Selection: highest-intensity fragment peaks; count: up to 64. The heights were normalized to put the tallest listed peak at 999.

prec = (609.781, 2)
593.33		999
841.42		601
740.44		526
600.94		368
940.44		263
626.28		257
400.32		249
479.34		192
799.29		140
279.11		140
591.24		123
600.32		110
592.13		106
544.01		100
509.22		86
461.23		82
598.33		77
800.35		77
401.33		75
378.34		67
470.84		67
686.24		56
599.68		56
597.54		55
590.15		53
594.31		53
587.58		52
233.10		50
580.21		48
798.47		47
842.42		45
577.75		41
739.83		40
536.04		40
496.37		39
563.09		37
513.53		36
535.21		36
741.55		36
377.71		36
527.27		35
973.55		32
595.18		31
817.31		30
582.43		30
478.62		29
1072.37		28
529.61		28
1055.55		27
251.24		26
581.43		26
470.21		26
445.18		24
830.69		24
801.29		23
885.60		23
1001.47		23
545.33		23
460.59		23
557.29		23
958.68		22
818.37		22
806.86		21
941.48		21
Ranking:
1. YDVTFPM(+15.99)MAK	55%
2. YDVTFPMM(+15.99)AK	40%
Too few site-determining ions to place the modification firmly.
Observed mass: 1217.547 Da
Annotation, assuming the first: b2 (279.11); b3 (378.34); b4-H2O (461.23); b4 (479.34); y4 (496.37); y5 (593.33); y5+i (594.31); a5 (598.33); parent-H2O^2 (600.94); b5 (626.28); y6 (740.44); y6+i (741.55); y7 (841.42); y8 (940.44); y8+i (941.48); b8 (1001.47); y9 (1055.55)

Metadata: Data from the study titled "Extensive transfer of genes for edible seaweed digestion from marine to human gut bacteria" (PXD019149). The sample is from Bacteroides thetaiotaomicron. Conditions of this sample: strain: 3731. Proteolytic enzyme: trypsin. Measured on LTQ Orbitrap Classic (CID). Low-resolution MS/MS; allow 0.5 m/z on fragment masses.